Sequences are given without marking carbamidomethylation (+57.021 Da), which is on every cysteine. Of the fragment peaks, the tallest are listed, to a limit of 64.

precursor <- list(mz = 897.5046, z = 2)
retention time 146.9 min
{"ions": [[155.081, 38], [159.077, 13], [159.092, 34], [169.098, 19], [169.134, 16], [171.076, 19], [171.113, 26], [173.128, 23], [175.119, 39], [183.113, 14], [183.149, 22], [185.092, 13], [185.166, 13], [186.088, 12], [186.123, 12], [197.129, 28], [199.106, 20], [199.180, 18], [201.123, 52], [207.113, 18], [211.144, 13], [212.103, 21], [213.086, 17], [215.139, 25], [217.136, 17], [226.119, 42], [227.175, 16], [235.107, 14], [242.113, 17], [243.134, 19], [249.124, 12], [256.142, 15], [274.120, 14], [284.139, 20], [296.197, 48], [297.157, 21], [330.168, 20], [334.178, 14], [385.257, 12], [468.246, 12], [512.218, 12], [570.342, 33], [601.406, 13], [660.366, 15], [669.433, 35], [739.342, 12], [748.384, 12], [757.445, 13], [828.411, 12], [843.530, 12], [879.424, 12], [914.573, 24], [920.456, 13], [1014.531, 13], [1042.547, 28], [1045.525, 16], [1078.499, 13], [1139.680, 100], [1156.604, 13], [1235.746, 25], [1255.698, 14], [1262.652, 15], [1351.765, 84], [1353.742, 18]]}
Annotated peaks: y1+ +R 175.12, y5+ 601.41, y7+ +LE 843.53, y8+ +A 914.57, y10+ +PQ 1139.68, y10++ 570.34, y12+ +PD 1351.77, b2+ +IS 201.12, b2-H2O+ 183.11, b3-H2O+ 296.20, a2+ 173.13, internal PQA 297.16, internal SIE 330.17
Leading candidate: ISIEPDPQALEIILSR
Confidence: probable, 90%
Modifications: none
Calculated mass: 1792.9935 Da
Matched intensity: 35%
Protein match: AAA+ ATPase domain-containing protein (Rmet_2668, Q1LJY5)
Location: 210-225
Observed mass: 1792.995 Da
Order not shown by the fragments: I1-S2, I3-E4, P5-D6, P7-Q8, L10-E11, I12-S15
Probably co-isolated: KLGVEGEDTLLVTVPGALEVPLALQK, charge 3, m/z 897.19; its peaks: y6+ 669.43, b8+ 828.41, b10+ 1042.55, y12+ 1235.75

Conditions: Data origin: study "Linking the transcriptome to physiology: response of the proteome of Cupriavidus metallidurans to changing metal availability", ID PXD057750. Origin (species): Cupriavidus metallidurans CH34. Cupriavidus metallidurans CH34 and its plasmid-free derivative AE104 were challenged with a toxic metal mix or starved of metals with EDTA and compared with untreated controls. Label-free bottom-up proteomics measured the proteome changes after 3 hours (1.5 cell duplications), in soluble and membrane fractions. Digestion: trypsin. For these measurements the instrument was Orbitrap Exploris 480 and fragmentation was done by HCD.